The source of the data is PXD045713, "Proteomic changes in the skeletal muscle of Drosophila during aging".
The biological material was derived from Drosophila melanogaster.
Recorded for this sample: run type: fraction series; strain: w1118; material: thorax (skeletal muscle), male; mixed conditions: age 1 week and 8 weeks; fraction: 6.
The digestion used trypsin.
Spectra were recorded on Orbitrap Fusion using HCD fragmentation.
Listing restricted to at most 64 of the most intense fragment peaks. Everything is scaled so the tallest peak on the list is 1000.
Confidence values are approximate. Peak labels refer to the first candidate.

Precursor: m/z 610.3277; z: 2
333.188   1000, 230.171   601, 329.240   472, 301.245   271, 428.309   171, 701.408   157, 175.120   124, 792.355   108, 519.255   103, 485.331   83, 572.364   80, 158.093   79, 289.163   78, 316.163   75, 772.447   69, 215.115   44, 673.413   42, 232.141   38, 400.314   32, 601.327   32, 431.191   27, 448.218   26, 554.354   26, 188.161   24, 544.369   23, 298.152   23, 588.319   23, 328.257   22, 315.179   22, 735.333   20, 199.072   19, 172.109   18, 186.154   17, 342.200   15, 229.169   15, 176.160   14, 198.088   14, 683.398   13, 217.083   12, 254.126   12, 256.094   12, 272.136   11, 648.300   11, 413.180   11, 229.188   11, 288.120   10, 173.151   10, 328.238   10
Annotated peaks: 158.093 is y1-NH3; 175.120 is y1; 199.072 is int. SE-H2O; 215.115 is y2-NH3; 217.083 is int. SE; 230.171 is cleaved tag; 232.141 is y2; 288.120 is int. SEA; 301.245 is a1; 315.179 is y3-H2O; 316.163 is y3-NH3; 329.240 is b1; 333.188 is y3; 400.314 is a2; 428.309 is b2; 431.191 is y4-NH3; 448.218 is y4; 485.331 is b3; 519.255 is y5; 544.369 is a4; 554.354 is b4-H2O; 572.364 is b4; 601.327 is precursor-H2O^2; 648.300 is y6; 673.413 is a5; 683.398 is b5-H2O; 701.408 is b5; 735.333 is y7; 772.447 is b6; 792.355 is y8
Call: [TMT6plex]-VVGSEADTGR
Certainty: 99%
Mods: a TMT 6/10/11-plex tag on the N-terminus
Share of listed intensity explained: 92%
Bonds covered: 9 of 9
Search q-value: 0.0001
Neutral mass: 1218.641 Da